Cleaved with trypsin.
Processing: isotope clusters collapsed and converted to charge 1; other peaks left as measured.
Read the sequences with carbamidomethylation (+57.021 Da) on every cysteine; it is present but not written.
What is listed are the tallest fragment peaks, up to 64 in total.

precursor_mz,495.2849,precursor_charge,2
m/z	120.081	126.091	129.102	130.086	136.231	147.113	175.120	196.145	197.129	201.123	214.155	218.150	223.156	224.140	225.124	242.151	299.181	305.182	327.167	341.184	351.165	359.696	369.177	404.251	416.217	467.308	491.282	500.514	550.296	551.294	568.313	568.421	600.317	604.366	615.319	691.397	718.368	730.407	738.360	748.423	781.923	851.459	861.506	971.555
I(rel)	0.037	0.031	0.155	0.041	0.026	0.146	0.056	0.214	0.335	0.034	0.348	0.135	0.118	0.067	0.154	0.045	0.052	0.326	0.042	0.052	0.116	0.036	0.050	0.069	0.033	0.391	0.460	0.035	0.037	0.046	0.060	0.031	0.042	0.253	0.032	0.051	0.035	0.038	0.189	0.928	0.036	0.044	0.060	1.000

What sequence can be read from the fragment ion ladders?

Converting the precursor at m/z 495.2849 (2+) to neutral mass gives 988.555 Da.

The y ladder begins at 19.018 (water plus a proton) and is read from the C-terminus:
y1 147.113: +128.095 = K
y2 218.150: +71.037 = A
y3 305.182: +87.032 = S
y4 404.251: +99.069 = V
y5 491.282: +87.031 = S
y6 604.366: +113.084 = L/I
y7 691.397: +87.031 = S
y8 748.423: +57.026 = G
y9 861.506: +113.083 = L/I
Remaining mass between the last y ion and MH+: 128.06 = Q

Calculated mass 988.555 Da; matched peptide QLGSLSVSAK. The steps do not tell L from I, so the letters chosen there are not shown by the ladders.

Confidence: very high, 99%
Annotated peaks: 147.11 -> y1 +K | 218.15 -> y2 +A | 305.18 -> y3 +S | 404.25 -> y4 +V | 491.28 -> y5 +S | 604.37 -> y6 +L | 691.40 -> y7 +S | 748.42 -> y8 +G | 861.51 -> y9 +L | 242.15 -> b2 +QL | 129.10 -> y1-H2O | 130.09 -> y1-NH3 | 201.12 -> y2-NH3 | 730.41 -> y8-H2O | 224.14 -> b2-H2O | 225.12 -> b2-NH3 | 369.18 -> b4-NH3 | 568.31 -> b6-H2O | 214.16 -> a2